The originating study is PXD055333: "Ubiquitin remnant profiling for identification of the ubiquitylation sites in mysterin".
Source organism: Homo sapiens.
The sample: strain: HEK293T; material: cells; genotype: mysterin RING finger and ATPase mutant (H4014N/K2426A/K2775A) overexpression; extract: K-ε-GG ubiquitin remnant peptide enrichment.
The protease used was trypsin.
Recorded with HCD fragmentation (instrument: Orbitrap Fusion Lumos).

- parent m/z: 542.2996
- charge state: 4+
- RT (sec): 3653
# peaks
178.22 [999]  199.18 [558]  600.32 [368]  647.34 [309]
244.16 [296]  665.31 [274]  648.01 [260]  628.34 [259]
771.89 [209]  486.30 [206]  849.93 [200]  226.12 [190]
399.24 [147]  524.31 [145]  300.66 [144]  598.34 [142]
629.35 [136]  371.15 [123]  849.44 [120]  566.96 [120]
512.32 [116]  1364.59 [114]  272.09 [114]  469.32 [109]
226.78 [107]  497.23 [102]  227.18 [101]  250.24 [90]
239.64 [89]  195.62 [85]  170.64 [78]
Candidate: LIK[GG]GVIVDKDFSHPQMPK (0.90)
Modified residues: a diglycine remnant of ubiquitin on K3
Elemental formula: C98H160N26O27S
Explained intensity: 40%
Cleavages seen: 6 of 17
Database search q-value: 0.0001
Species: Homo sapiens
Stretches of unproven order: G4-V7, D8-D10, F11-H13, P14-M16, P17-K18
Marked peaks: a(2) at 199.18 | y(5) at 600.32 | y(16)(3+) at 647.34 | y(2) at 244.16 | y(11)(2+) at 665.31 | b(10)(3+) at 399.24 | y(5)(2+) at 300.66 | y(15)(2+) at 849.44 | int IK[GG]GV at 512.32 | b(3) at 469.32 | b(2) at 227.18